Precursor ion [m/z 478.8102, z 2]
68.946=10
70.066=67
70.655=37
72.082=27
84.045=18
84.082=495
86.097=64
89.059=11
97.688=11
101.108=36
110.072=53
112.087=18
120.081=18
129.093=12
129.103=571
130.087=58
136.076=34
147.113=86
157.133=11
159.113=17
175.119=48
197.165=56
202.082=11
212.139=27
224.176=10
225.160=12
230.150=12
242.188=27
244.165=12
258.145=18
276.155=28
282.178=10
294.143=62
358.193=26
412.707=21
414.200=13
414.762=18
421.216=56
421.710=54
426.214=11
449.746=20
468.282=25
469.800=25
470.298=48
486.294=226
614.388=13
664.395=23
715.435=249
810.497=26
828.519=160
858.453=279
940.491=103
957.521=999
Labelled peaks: 147.113: y1, 276.155: y2, 486.294: y4, 614.388: y5, 715.435: y6, 828.519: y7, 414.762: y7²⁺, 242.188: b2, 810.497: b7, 129.103: y1-H2O, 130.087: y1-NH3, 258.145: y2-H2O, 468.282: y4-H2O, 224.176: b2-H2O, 225.160: b2-NH3, 101.108: a1, 469.800: p-H2O²⁺, 470.298: p-NH3²⁺, 70.066: imm(P), 84.045: imm(E-H2O), 84.082: imm(K-NH3), 86.097: imm(L/I)
Peptide call: KITKPLEK (confidence 99%)
Modifications: none
Chemical formula: C44H81N11O12
Error: -0.8 ppm
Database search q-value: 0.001
Source protein: Glycosyltransferase family 4 protein (HWQ14_12980, A0A7H8UF14)
Position in protein: 117-124
Species: Enterobacter cloacae
Neutral mass: 955.606 Da
Residues whose order the peaks leave open: P5-L6

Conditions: The sample was sourced from Enterobacter cloacae. Sample details: strain: ATCC 23355; material: cell lysate; extract: streptavidin enrichment of click-labelled proteins. Enzyme used for proteolysis: trypsin. Acquisition instrument: Q Exactive Plus. The peak lists were processed by MaxQuant, which moves fragments of known charge to their 1+ m/z.